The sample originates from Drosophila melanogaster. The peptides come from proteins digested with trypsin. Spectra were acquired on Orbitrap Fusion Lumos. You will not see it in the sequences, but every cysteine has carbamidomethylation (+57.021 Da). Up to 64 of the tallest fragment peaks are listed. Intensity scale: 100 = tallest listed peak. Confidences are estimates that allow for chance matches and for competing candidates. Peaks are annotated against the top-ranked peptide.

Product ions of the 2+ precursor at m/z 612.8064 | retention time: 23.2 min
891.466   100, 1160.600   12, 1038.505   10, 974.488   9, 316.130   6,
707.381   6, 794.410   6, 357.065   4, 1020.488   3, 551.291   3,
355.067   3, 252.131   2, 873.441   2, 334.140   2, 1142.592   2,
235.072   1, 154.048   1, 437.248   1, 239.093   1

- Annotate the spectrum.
  437.25 is y3 +YVR; 551.29 is y4 +N; 707.38 is y6 +GV; 794.41 is y7 +S; 891.47 is y8 +P; 1038.51 is y9 +M[Oxidation]; 334.14 is b3 +VSM[Oxidation]; 1020.49 is y9-H2O; 316.13 is b3-H2O; 235.07 is int. SM[Oxidation]

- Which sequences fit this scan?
  - VSM[Oxidation]PSGVNYVR | high, 99%

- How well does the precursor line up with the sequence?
  With a calculated m/z of 612.8057, the error comes to +1.1 ppm.

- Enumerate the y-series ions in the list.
  y3, y4, y6, y7, y8 and y9.